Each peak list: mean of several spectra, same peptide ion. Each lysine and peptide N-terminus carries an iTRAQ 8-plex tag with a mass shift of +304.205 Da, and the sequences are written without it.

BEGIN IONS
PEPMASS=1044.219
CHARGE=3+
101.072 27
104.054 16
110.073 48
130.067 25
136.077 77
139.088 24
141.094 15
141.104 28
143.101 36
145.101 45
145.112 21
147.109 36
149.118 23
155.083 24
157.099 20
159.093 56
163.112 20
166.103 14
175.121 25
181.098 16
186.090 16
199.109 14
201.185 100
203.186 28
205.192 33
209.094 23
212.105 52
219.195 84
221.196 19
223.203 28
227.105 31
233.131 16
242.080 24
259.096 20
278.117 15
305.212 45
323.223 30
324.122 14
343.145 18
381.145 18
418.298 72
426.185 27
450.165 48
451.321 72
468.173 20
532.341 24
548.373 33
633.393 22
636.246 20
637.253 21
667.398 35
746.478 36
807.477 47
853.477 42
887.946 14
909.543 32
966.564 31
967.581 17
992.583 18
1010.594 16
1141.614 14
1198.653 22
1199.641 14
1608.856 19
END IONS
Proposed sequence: LNTLYTMGPSPEPNMTILWSEK
Estimated probability: 0.99
Modified residues: only the fixed ones
Chemical formula: C127[13C]14H224N32[15N]2O41S2
Calculated monoisotopic mass: 3129.6340 Da
Matched intensity: 35%
Cleavages seen: 12 of 21
Taxon: Escherichia coli
What each peak is:
451.321 → y1
667.398 → y3
853.477 → y4
966.564 → y5
418.298 → b1
532.341 → b2
633.393 → b3
746.478 → b4
909.543 → b5
1010.594 → b6
1198.653 → b8
1608.856 → b12
992.583 → b6-H2O
343.145 → int(PNM)
104.054 → Imm-M
136.077 → Imm-Y
159.093 → Imm-W
305.212 → whole tag
967.581 → y5 13C
1199.641 → b8 13C

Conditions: The material is from Escherichia coli. Fragmentation used: HCD.